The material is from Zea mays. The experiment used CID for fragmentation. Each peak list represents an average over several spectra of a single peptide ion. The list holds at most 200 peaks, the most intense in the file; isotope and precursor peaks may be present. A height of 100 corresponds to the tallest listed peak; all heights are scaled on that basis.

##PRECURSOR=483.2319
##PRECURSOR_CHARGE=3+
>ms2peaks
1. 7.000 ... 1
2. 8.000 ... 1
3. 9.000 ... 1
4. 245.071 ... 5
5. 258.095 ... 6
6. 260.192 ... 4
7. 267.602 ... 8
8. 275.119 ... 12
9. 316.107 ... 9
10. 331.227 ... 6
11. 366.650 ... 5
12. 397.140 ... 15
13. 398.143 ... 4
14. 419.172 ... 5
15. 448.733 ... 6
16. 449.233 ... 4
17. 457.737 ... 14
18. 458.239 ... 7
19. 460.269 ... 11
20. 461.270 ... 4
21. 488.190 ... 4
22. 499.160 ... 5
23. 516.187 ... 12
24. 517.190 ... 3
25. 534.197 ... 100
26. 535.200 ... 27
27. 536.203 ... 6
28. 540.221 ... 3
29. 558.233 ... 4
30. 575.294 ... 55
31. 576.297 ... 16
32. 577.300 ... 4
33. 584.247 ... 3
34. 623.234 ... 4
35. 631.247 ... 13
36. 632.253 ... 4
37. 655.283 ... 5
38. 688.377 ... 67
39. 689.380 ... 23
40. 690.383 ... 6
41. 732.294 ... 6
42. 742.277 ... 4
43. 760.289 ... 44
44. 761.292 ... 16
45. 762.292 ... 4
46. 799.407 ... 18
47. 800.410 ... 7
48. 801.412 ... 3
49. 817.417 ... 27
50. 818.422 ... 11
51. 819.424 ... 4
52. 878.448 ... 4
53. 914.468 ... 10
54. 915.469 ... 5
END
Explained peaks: y2+ 260.192, y3+ 331.227, y4+ 460.269, y5+ 575.294, y6+ 688.377, y7+ 817.417, y8+ 914.468, y8++ 457.737, b2+ 275.119, b4+ 419.172, b5+ 534.197, b5++ 267.602, b6+ 631.247, b7+ 760.289, y7-H2O+ 799.407, y8-H2O++ 448.733, b5-H2O+ 516.187, b7-H2O+ 742.277, a7+ 732.294, internal DE 245.071, internal DEA 316.107, internal HSGD 397.140, internal PEIDE 584.247, internal PEIDEA 655.283, internal HSGD M+1 398.143, y8-H2O++ M+1 449.233, y8++ M+1 458.239, y4+ M+1 461.270, b5-H2O+ M+1 517.190, b5+ M+1 535.200, b5+ M+2 536.203, y5+ M+1 576.297, y5+ M+2 577.300, b6+ M+1 632.253, y6+ M+1 689.380, y6+ M+2 690.383, b7+ M+1 761.292, b7+ M+2 762.292, y7-H2O+ M+1 800.410, y7-H2O+ M+2 801.412, y7+ M+1 818.422, y7+ M+2 819.424, y8+ M+1 915.469
Suggested sequence: HHSGDPEIDEALK (secure, 99%)
PTMs: none
Matched intensity: 95%